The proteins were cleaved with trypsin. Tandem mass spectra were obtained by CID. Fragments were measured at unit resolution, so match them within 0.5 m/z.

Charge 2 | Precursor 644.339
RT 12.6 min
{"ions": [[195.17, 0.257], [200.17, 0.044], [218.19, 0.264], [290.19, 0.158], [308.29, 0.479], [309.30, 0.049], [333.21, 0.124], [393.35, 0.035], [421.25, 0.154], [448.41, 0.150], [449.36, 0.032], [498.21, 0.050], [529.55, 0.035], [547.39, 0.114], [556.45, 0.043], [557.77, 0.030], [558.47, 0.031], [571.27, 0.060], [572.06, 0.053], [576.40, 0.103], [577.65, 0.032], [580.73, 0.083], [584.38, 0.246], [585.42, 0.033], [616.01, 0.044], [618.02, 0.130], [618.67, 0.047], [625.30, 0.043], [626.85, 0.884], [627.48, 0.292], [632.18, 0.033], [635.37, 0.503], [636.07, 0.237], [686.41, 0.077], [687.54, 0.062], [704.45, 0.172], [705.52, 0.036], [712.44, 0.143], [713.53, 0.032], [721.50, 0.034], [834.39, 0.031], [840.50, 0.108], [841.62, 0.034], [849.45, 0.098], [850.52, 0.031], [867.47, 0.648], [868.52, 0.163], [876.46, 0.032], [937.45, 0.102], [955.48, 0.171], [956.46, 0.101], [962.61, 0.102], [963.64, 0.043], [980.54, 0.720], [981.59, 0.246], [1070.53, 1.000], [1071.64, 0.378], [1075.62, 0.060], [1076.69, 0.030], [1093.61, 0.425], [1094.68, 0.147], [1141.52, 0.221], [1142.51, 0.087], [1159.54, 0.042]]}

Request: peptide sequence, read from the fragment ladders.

The neutral mass calculated from the precursor m/z 644.339 and charge 2+ is 1286.663 Da.

From a start of water plus a proton (19.018), the y ions read from the C-terminal end:
y2 218.19: +199.17 = a gap (could be A + K/Q, in either order)
y3 333.21: +115.02 = D
y4 448.41: +115.20 = D
y5 576.40: +127.99 = K/Q
y6 704.45: +128.05 = K/Q
y7 867.47: +163.02 = Y
y8 980.54: +113.07 = L/I
y9 1093.61: +113.07 = L/I
Spacing between the final y ion and MH+: 194.06 = a gap (could be G + H, or P + P, in either order)

b ladder, starting at 1.007 for a proton, read from the N-terminus:
b2 195.17: +194.16 = a gap (could be G + H, or P + P, in either order)
b3 308.29: +113.12 = L/I
b4 421.25: +112.96 = L/I
b5 584.38: +163.13 = Y
b6 712.44: +128.06 = K/Q
b7 840.50: +128.06 = K/Q
b8 955.48: +114.98 = D
b9 1070.53: +115.05 = D
b10 1141.52: +70.99 = A
From the last b ion up to MH+ less water: 128.14 = K/Q

What the steps support is [gap 194.16]LLY(K/Q)(K/Q)DDA(K/Q); they leave the rest open. Any L could be I.

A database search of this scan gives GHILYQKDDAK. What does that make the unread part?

Gap 194.16 -> GH (194.080)
Its calculated mass is 1286.662 Da, and the precursor gives 1286.663.

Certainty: 0.99
Fragment matches:
m/z 195.17: b2+
m/z 200.17: y2-H2O+
m/z 218.19: y2+
m/z 290.19: b3-H2O+
m/z 308.29: b3+
m/z 333.21: y3+
m/z 393.35: a4+
m/z 421.25: b4+
m/z 448.41: y4+
m/z 449.36: y4+ isotope
m/z 547.39: y9++
m/z 556.45: a5+
m/z 558.47: y5-H2O+
m/z 576.40: y5+
m/z 584.38: b5+
m/z 585.42: b5+ isotope
m/z 616.01: y10++
m/z 635.37: precursor-H2O++
m/z 686.41: y6-H2O+
m/z 704.45: y6+
m/z 705.52: y6+ isotope
m/z 712.44: b6+
m/z 713.53: b6+ isotope
m/z 840.50: b7+
m/z 841.62: b7+ isotope
m/z 849.45: y7-H2O+
m/z 867.47: y7+
m/z 868.52: y7+ isotope
m/z 937.45: b8-H2O+
m/z 955.48: b8+
m/z 956.46: b8+ isotope
m/z 962.61: y8-H2O+
m/z 963.64: y8-H2O+ isotope
m/z 980.54: y8+
m/z 981.59: y8+ isotope
m/z 1070.53: b9+
m/z 1071.64: b9+ isotope
m/z 1075.62: y9-H2O+
m/z 1093.61: y9+
m/z 1094.68: y9+ isotope
m/z 1141.52: b10+
m/z 1142.51: b10+ isotope